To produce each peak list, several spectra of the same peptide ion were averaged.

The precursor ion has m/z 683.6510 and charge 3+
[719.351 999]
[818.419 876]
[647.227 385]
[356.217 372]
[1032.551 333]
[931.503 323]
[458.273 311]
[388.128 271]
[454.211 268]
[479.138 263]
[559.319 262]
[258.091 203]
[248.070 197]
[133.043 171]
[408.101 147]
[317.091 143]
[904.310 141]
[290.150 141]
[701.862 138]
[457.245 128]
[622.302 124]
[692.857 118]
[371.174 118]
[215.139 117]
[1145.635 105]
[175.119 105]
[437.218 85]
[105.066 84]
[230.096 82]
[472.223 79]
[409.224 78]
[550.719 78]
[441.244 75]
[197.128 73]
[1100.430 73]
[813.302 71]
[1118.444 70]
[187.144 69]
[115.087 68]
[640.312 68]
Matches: {"SC[+57.0215]C[+57.0215]APAPC[+57.0215]LTLVC[+57.0215]TPVSR": 0.99}
Mods: carbamidomethylation on C2, carbamidomethylation on C3, carbamidomethylation on C8 and carbamidomethylation on C13; Calculated mass: 2047.9312 Da; Matched intensity: 77%; Order not shown by the fragments: S1-C2, P5-A6, P7-C8, P15-S17
Peak labels: 175.12 -> y1 +R | 458.27 -> y4 +PVS | 559.32 -> y5 +T | 719.35 -> y6 +C[+57.0215] | 818.42 -> y7 +V | 931.50 -> y8 +L | 1032.55 -> y9 +T | 1145.64 -> y10 +L | 701.86 -> y12^2 +PC[+57.0215] | 248.07 -> b2 +SC[+57.0215] | 408.10 -> b3 +C[+57.0215] | 479.14 -> b4 +A | 647.23 -> b6 +PA | 904.31 -> b8 +PC[+57.0215] | 1118.44 -> b10 +LT | 441.24 -> y4-NH3 | 457.25 -> y8-H2O^2 | 692.86 -> y12-H2O^2 | 1100.43 -> b10-H2O | 187.14 -> internal LT-CO | 197.13 -> internal PV | 215.14 -> internal LT | 230.10 -> internal PC[+57.0215]-CO | 258.09 -> internal PC[+57.0215] | 371.17 -> internal PC[+57.0215]L | 472.22 -> internal PC[+57.0215]LT | 640.31 -> internal PAPC[+57.0215]LT | 133.04 -> C(cam) immonium

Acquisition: Origin (species): Homo sapiens. Fragmented using HCD.